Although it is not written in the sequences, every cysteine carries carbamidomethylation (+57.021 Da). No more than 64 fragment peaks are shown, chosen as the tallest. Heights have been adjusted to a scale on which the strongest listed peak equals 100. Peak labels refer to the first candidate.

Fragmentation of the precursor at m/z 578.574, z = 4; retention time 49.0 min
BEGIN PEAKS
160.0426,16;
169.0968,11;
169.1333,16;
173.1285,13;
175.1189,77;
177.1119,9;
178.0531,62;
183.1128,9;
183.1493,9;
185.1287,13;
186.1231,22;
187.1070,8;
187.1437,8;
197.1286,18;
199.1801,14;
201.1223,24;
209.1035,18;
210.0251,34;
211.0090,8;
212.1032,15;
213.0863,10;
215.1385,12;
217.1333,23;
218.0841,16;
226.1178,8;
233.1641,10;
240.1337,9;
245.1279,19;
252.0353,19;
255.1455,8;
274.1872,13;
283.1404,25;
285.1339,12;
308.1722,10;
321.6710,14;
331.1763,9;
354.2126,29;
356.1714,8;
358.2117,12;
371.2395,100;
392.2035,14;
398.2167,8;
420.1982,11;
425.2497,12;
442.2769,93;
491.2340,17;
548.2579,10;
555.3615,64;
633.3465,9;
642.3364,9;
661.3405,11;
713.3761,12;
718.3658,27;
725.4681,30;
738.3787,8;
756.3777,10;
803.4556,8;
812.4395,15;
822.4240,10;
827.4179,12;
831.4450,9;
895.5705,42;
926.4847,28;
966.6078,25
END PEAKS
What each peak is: AP internal 169.0968, VP-CO internal 169.1333, y1 175.1189, IA internal 185.1287, y3^2+ 186.1231, VP internal 197.1286, HA internal 209.1035, b3 212.1032, PF-CO internal 217.1333, PF internal 245.1279, y2 274.1872, PGQ internal 283.1404, FH internal 285.1339, HAV internal 308.1722, y3-NH3 354.2126, FHA internal 356.1714, PFL internal 358.2117, y3 371.2395, LFH internal 398.2167, PGQH internal 420.1982, y4-NH3 425.2497, y4 442.2769, PGQHA internal 491.2340, PGQHAG internal 548.2579, y5 555.3615, PFLFH internal 642.3364, PFLFHA internal 713.3761, y7 725.4681, b7 756.3777, b17^2+ 822.4240, b8 827.4179, y9 895.5705, b9 926.4847, y10 966.6078
Likeliest peptide: GGPFLFHAVPGQHAGLGIIAPVR (very high, 99%)
Elemental formula: C109H167N31O25
Monoisotopic mass: 2310.2749 Da
Intensity explained: 66%
Backbone bonds with an ion: 13 of 22
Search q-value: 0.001
Source protein: Protein ZAR1-like 1.S (zar1l.S, A0A1L8HBI7)
Residues: 108-130
Neutral mass: 2310.267 Da

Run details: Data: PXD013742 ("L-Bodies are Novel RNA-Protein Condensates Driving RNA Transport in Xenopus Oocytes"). Taxonomy: Xenopus laevis. Enzyme used for proteolysis: trypsin. MS/MS acquired on Q Exactive.